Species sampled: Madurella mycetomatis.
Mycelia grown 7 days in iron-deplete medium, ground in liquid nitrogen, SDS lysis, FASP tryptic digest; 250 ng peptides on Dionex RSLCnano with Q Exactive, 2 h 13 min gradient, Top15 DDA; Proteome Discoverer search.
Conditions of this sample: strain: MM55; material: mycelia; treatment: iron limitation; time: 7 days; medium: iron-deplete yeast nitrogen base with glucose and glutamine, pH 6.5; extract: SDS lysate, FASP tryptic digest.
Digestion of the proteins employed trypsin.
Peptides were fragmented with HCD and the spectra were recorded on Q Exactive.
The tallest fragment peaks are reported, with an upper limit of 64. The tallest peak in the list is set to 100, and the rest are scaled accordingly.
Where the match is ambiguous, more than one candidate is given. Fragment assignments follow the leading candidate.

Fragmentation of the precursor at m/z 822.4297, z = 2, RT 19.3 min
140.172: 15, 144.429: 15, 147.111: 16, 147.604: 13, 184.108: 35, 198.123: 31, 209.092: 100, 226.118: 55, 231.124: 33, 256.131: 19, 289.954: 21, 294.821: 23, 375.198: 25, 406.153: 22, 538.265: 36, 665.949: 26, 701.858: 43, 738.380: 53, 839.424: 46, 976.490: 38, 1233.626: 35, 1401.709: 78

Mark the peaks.
  147.111 y1 +K
  375.198 y4 +GGN
  538.265 y5 +Y
  738.380 y7 +VT
  839.424 y8 +T
  976.490 y9 +H
  1233.626 y12 +SGL
  1401.709 y14 +PA
  226.118 b2-NH3
  256.131 PAS internal

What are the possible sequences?
- NKPASGLHTVTYGGNK (0.99)